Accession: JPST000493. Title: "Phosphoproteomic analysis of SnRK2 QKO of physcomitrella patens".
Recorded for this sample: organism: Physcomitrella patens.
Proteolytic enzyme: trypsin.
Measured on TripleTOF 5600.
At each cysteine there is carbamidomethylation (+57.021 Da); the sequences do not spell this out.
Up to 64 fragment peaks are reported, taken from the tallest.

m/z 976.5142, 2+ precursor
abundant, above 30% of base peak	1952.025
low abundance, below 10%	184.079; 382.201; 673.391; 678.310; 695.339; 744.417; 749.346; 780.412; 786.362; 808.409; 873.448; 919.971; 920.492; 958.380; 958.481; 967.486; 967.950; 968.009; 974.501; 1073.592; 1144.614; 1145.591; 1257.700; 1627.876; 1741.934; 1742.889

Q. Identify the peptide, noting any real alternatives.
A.
1. IPNGPSELAVTEAAWGLAR (very strong, 99%)

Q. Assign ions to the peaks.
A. 673.39 is y6, 744.42 is y7, 873.45 is y8, 974.50 is y9, 1073.59 is y10, 1144.61 is y11, 1257.70 is y12, 1627.88 is y16, 919.97 is y18++, 695.34 is b7, 808.41 is b8, 678.31 is b7-NH3, 968.01 is precursor-NH3++, 1952.03 is precursor

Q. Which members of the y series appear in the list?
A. y6, y7, y8, y9, y10, y11, y12, y16 and y18.

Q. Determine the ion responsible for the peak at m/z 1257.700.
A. m/z 1257.700, ion y12, the last 12 residues (LAVTEAAWGLAR), charge 1+.

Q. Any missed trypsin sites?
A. Missed sites: 0.

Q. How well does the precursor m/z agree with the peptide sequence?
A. The theoretical m/z is 976.5154, which gives an error of -1.3 ppm.